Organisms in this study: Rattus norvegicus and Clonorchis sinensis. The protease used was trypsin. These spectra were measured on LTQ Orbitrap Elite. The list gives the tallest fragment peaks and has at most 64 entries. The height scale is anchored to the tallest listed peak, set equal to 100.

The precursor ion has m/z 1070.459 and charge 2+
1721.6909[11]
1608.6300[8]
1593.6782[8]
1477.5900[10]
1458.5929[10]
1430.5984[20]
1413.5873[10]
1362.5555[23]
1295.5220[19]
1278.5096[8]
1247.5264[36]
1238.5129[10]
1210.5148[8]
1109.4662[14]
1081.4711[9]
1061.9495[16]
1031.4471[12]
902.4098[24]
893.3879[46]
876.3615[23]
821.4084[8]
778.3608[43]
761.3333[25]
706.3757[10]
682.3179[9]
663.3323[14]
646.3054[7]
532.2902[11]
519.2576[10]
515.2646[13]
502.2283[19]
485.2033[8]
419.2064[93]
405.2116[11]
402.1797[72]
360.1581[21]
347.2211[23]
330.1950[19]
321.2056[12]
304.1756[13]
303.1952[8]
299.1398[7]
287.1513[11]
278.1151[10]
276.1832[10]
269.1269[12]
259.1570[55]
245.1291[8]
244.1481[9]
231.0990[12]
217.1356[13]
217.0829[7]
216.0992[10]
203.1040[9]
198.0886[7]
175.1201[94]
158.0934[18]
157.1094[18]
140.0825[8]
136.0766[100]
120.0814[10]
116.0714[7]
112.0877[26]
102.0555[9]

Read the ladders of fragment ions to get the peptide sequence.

Charge 2+ and m/z 1070.459 put the neutral mass of the precursor at 2138.903 Da.

y series read C-terminus first; origin at water plus a proton (19.018):
y1 175.1201: +156.1023 = R
y3 405.2116: +230.0915 = a gap consistent with E + T, or M + V
y4 519.2576: +114.0460 = N
y5 682.3179: +163.0603 = Y
y7 902.4098: +220.0919 = a gap consistent with G + Y
y8 1031.4471: +129.0373 = E
y10 1247.5264: +216.0793 = a gap consistent with D + T, or E + S
y11 1362.5555: +115.0291 = D
y12 1477.5900: +115.0345 = D
y13 1608.6300: +131.0400 = M
Delta mass, final y ion to intact peptide (MH+): 531.28 = an unread stretch

Start at 1.007 (a proton) and follow the b series from the N-terminus:
b2 304.1756: +303.1683 = a gap consistent with F + R
b3 419.2064: +115.0308 = D
b4 532.2902: +113.0838 = L/I
b5 663.3323: +131.0421 = M
b6 778.3608: +115.0285 = D
b7 893.3879: +115.0271 = D
b9 1109.4662: +216.0783 = a gap consistent with D + T, or E + S
b10 1238.5129: +129.0467 = E
b11 1295.5220: +57.0091 = G
b12 1458.5929: +163.0709 = Y

These singly charged ions give only part of the sequence: [303.1683 Da]DLMDD[216.0783 Da]EGYYN[230.0915 Da]R. Mass does not tell L from I, so L stands for either.

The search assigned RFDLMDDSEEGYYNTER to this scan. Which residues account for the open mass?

- RF: calculated 303.170, observed 303.1683
- SE: calculated 216.075, observed 216.0783
- TE: calculated 230.090, observed 230.0915
Peptide mass: 2138.885 Da (calculated).

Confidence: 99%
Assignments: 102.0555 imm. E | 112.0877 imm. R-17 | 120.0814 imm. F | 136.0766 imm. Y | 157.1094 y1-18 | 158.0934 y1-17 | 175.1201 y1 | 198.0886 internal NT-18 | 203.1040 internal TE-28 | 216.0992 internal NT | 217.0829 internal SE | 231.0990 internal TE | 276.1832 a2 | 278.1151 internal YN | 287.1513 b2-17 | 304.1756 b2 | 360.1581 internal DLM | 402.1797 b3-17 | 405.2116 y3 | 419.2064 b3 | 502.2283 y4-17 | 515.2646 b4-17 | 519.2576 y4 | 532.2902 b4 | 646.3054 b5-17 | 663.3323 b5 | 682.3179 y5 | 761.3333 b6-17 | 778.3608 b6 | 876.3615 b7-17 | 893.3879 b7 | 902.4098 y7 | 1031.4471 y8 | 1061.9495 precursor-17^2 | 1081.4711 a9 | 1109.4662 b9 | 1210.5148 a10 | 1238.5129 b10 | 1247.5264 y10 | 1278.5096 b11-17 | 1295.5220 b11 | 1362.5555 y11 | 1430.5984 a12 | 1458.5929 b12 | 1477.5900 y12 | 1608.6300 y13 | 1721.6909 y14